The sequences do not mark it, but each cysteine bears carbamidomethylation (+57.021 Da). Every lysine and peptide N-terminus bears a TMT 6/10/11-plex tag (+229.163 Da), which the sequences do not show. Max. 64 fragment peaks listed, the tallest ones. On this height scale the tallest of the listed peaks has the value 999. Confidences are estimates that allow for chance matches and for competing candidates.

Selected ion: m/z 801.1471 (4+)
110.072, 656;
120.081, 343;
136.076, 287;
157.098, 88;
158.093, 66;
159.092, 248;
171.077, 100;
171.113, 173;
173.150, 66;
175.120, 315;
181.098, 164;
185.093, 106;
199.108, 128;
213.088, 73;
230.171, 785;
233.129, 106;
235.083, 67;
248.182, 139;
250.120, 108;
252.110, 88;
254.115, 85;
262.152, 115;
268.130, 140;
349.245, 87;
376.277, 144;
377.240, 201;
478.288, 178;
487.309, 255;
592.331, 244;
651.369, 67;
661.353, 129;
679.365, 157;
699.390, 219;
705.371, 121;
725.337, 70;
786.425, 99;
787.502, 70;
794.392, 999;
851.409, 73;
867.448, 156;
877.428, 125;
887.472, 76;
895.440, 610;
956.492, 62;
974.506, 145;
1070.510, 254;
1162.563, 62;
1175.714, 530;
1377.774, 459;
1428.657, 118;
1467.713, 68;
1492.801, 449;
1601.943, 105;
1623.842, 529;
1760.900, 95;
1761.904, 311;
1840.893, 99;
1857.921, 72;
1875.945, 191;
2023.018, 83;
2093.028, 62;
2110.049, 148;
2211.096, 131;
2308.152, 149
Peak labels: y1 (175.12) | y2 (262.15) | y6 (705.37) | y8 (1175.71) | y10 (1377.77) | y11 (1492.80) | y12 (1623.84) | y13 (1760.90) | b1 (377.24) | b2 (478.29) | b3 (592.33) | b4 (679.37) | b5 (794.39) | b6 (895.44) | y1-NH3 (158.09) | y14-NH3 (1857.92) | b4-H2O (661.35) | b6-H2O (877.43) | b9-H2O (1162.56) | a1 (349.25) | a4 (651.37) | a6 (867.45) | int. GL (171.11) | int. TP-H2O (181.10) | int. TP (199.11) | int. NH (252.11) | immonium H (110.07) | immonium F (120.08) | immonium W (159.09) | intact tag (230.17)
Suggested sequence: FTNSDTPTSFNHMDSDKLSGLWSR (99%)
Modifications: only the fixed ones; Error: -0.3 ppm; Share of listed intensity explained: 66%; Bond coverage: 14 of 23; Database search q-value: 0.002; Protein match: Torsin-1A-interacting protein 2 (TOR1AIP2, Q8NFQ8); Protein positions: 426-449; Residues whose order the peaks leave open: P7-N11, S15-D16, K17-L18, S19-W22

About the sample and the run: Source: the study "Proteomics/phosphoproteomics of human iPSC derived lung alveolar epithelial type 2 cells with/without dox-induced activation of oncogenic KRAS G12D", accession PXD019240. Sample origin: Homo sapiens. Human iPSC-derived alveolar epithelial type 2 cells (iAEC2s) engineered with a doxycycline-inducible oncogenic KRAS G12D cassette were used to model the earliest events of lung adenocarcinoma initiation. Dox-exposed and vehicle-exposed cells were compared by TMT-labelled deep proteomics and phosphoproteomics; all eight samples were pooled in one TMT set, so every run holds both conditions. The sample: strain: iPSC line with NKX2-1 GFP and SFTPC tdTomato reporters; material: iPSC-derived alveolar epithelial type 2 cells; genotype: doxycycline-inducible KRAS G12D in AAVS1; extract: whole proteome; tmt mix: doxycycline vs vehicle. Cleavage enzyme: trypsin. Data acquired on Q Exactive HF-X. The peak lists were processed by MaxQuant, which moves fragments of known charge to their 1+ m/z.